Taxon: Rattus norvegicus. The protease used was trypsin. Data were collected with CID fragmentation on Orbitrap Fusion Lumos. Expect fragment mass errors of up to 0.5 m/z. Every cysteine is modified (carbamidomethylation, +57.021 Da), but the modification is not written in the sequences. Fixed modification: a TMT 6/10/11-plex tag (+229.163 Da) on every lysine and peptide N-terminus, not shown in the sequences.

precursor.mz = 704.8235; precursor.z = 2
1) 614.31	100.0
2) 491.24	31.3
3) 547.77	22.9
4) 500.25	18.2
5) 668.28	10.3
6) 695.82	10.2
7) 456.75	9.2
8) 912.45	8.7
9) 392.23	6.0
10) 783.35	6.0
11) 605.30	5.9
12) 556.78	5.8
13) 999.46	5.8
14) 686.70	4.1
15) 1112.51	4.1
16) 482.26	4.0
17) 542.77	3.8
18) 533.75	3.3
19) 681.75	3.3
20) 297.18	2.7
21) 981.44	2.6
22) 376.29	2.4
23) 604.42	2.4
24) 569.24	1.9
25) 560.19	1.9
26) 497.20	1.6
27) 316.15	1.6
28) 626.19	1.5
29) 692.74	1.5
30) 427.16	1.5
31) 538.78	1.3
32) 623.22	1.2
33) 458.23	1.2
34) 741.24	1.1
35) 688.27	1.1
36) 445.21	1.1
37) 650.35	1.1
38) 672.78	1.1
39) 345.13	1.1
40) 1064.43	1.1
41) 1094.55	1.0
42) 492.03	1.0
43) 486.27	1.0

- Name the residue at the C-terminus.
  Y, tyrosine.

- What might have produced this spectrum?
  DHSVDESLDY
Posterior probability: 0.99
Other contenders: none

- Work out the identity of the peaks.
  297.18 (y2) | 456.75 (b6++) | 482.26 (b2) | 491.24 (b7-H2O++) | 497.20 (y4) | 500.25 (b7++) | 547.77 (b8-H2O++) | 556.78 (b8++) | 614.31 (b9++) | 668.28 (b4) | 695.82 (p-H2O++) | 783.35 (b5) | 912.45 (b6) | 981.44 (b7-H2O) | 999.46 (b7) | 1112.51 (b8)

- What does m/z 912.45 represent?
  You are looking at b6 at m/z 912.45, which corresponds to the first 6 residues (DHSVDE), charge 1+.

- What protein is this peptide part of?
  Delta(3,5)-Delta(2,4)-dienoyl-CoA isomerase, mitochondrial (Ech1, Q62651), residues 283 to 292.

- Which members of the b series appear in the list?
  b2, b4, b5, b6, b7, b8 and b9.